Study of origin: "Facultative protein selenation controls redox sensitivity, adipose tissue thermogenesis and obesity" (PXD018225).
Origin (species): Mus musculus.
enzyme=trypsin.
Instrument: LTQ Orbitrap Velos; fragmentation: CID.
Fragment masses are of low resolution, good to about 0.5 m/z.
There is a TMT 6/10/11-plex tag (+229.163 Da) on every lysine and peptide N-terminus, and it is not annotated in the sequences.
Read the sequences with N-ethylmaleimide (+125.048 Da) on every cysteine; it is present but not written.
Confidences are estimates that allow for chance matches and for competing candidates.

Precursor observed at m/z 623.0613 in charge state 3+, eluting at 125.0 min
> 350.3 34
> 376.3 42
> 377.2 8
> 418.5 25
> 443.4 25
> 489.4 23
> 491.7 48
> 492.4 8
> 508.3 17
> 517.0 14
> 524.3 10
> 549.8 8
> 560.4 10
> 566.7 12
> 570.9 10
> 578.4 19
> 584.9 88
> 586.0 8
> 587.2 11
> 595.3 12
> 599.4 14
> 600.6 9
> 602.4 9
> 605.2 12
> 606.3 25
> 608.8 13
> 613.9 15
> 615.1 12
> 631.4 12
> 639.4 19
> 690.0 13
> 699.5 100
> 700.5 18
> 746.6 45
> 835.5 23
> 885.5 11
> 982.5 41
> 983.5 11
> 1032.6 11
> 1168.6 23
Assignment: ALPQPVFWPLLK [0.99]
Mods: only the fixed ones | Formula: C88[13C]8H149N17[15N]2O18 | Error: +4.5 ppm | Matched intensity: 74% | Bonds covered: 8 of 11 | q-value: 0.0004 | Protein match: Pleckstrin homology domain-containing family M member 1 (Plekhm1, Q7TSI1) | Taxon: Mus musculus | Observed mass: 1866.162 Da | Stretches of unproven order: A1-Q4
Fragment annotation:
376.3  y1
489.4  y2
602.4  y3
699.5  y4
350.3  y4(2+)
885.5  y5
443.4  y5(2+)
1032.6  y6
517.0  y6(2+)
566.7  y7(2+)
639.4  b4
835.5  b6
418.5  b6(2+)
982.5  b7
491.7  b7(2+)
1168.6  b8
584.9  b8(2+)
690.0  b10(2+)
746.6  b11(2+)
377.2  y1+i
700.5  y4+i
983.5  b7+i